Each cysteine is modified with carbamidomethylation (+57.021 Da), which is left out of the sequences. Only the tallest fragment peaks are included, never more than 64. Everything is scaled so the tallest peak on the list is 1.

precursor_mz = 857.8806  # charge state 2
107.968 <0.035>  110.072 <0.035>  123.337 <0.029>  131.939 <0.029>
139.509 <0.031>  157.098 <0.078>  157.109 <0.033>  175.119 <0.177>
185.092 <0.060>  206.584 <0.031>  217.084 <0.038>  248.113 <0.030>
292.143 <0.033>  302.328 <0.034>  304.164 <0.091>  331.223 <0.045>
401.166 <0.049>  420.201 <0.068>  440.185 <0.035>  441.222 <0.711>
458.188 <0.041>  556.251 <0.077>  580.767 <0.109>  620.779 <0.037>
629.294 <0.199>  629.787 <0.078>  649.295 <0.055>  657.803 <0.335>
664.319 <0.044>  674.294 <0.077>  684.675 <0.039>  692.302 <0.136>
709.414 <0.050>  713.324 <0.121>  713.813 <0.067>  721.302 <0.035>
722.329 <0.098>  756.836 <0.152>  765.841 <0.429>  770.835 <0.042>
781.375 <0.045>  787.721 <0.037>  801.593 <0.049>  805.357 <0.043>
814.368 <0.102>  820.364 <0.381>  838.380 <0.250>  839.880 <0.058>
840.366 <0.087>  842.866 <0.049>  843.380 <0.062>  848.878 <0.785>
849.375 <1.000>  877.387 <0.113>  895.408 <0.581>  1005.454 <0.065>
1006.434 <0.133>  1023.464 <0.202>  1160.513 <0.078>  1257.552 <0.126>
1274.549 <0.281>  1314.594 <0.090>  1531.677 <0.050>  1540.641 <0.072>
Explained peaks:
849.38: prec-NH3^2+
848.88: prec-H2O^2+
441.22: y3
895.41: y8
765.84: y14^2+
820.36: b8
657.80: y12^2+
1274.55: b13
838.38: y7
1023.46: y9
629.29: y11^2+
175.12: y1
756.84: y14-H2O^2+
692.30: b7
1006.43: y9-NH3
1257.55: y11
713.32: y13-H2O^2+
877.39: b9
580.77: y10^2+
814.37: y15^2+
722.33: y13^2+
304.16: y2
1314.59: y12
1160.51: y10
157.10: a2
556.25: y4
674.29: b7-H2O
1540.64: b15
420.20: int GPHQ
713.81: y13-NH3^2+
1005.45: y9-H2O
185.09: b2
649.30: y12-NH3^2+
401.17: b4
805.36: y15-H2O^2+
770.84: b15^2+
458.19: b5
217.08: int SE
620.78: y11-NH3^2+
440.19: b5-H2O
110.07: Imm-H
157.11: y1-H2O
292.14: int GPH
Peptide: SPSEGPHQGPGQDHER - 0.99
PTMs: none; Precursor error: +0.7 ppm; Bonds covered: 13 of 15; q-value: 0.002; Protein's organism: Mus musculus; Precursor neutral mass: 1713.747 Da; Stretches of unproven order: P10-Q12

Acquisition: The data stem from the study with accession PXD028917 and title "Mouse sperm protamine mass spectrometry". In terms of species, the sample is from Mus musculus. Sample details: material: sperm; extract: acid-extracted protein, gel band of protamine 1 and 2. The peptides come from proteins digested with trypsin. MS instrument: Q Exactive.